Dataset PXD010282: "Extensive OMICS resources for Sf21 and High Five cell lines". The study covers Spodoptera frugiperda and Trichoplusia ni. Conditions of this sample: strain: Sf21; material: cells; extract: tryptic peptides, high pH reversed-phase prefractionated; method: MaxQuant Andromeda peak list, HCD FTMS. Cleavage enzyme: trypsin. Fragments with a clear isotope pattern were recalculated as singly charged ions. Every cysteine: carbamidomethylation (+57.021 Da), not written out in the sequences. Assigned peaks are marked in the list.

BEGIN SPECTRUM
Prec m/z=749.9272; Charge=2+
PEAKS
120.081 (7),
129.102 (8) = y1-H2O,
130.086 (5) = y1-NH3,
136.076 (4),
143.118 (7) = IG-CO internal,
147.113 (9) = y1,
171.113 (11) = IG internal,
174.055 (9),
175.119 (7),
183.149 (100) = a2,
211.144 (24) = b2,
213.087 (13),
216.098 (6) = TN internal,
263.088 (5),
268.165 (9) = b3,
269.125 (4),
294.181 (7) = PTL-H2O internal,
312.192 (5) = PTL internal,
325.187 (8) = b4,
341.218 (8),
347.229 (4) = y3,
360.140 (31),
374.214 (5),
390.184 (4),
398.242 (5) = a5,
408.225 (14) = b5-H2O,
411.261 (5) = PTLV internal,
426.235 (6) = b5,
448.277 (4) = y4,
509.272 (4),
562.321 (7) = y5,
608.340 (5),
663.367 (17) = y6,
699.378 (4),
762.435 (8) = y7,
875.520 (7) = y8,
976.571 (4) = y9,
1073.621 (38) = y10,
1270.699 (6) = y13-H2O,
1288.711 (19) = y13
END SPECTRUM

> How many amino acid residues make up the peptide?
Residue count: 15.

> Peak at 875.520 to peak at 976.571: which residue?
The spacing of 101.051 matches threonine (T), whose residue mass is 101.048.

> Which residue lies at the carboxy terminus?
K, lysine.

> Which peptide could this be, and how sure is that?
PIGGTPTLVTNTSLK - confident, 99%